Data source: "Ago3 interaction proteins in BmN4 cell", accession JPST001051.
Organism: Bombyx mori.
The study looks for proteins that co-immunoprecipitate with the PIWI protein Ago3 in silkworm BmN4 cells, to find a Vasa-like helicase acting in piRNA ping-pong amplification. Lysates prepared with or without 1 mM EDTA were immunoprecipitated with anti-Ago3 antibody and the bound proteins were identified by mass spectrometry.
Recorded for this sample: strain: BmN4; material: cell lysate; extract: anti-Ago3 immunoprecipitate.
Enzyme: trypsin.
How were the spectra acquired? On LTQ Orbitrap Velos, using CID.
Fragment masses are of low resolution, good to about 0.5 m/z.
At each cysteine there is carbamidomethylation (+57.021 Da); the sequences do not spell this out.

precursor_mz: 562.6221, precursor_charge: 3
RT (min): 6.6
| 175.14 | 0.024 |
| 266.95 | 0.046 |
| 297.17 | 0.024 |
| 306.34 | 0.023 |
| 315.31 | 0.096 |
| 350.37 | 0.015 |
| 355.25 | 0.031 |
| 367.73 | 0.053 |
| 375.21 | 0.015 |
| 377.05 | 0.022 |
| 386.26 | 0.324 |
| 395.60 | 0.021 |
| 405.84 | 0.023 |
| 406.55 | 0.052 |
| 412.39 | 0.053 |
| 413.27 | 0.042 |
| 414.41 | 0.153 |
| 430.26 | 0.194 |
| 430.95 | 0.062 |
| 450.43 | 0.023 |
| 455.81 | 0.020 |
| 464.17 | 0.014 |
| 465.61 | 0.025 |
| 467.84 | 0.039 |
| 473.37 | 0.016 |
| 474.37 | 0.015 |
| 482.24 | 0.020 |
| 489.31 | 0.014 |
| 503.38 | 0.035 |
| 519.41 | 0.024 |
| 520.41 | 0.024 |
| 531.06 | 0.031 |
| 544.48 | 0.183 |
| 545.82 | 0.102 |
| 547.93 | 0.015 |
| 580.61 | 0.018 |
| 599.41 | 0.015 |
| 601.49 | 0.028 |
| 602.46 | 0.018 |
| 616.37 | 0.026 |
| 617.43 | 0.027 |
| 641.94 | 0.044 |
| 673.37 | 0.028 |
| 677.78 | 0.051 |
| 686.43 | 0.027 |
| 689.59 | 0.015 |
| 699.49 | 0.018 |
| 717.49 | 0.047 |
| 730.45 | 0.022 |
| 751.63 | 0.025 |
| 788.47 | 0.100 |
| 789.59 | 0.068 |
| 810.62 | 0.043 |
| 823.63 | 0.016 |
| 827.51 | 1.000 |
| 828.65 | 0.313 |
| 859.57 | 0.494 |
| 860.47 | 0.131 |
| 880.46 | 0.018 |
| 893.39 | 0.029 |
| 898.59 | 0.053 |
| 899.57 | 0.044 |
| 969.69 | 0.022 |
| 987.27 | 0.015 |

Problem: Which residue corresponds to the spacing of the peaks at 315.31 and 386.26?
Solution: A difference of 70.95 is observed; it matches alanine (A), residue mass 71.04.

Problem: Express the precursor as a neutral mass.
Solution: Result 1684.844 Da; calc: (m/z − 1.00728) × 3.

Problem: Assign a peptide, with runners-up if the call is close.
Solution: SRPSTSTAAPEQSAPAK
Confidence: almost certain, 99%

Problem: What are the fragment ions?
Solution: y3 = 315.31, y4 = 386.26, y8 2+ = 414.41, b9 2+ = 430.26, y6 = 601.49, b6 = 616.37, b13-H2O 2+ = 641.94, y14 2+ = 673.37, b14 2+ = 686.43, b7 = 717.49, y7 = 730.45, b8 = 788.47, y8 = 827.51, y8 isotope = 828.65, b9 = 859.57, b9 isotope = 860.47, y9 = 898.59, y10 = 969.69

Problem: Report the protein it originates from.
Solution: Uncharacterized protein (A0A8R2GC16), residues 499 to 515; it is shared, with other genes numbering 3.

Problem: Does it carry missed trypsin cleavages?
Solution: There are none.

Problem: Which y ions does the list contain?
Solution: y3, y4, y6, y7, y8, y9, y10 and y14.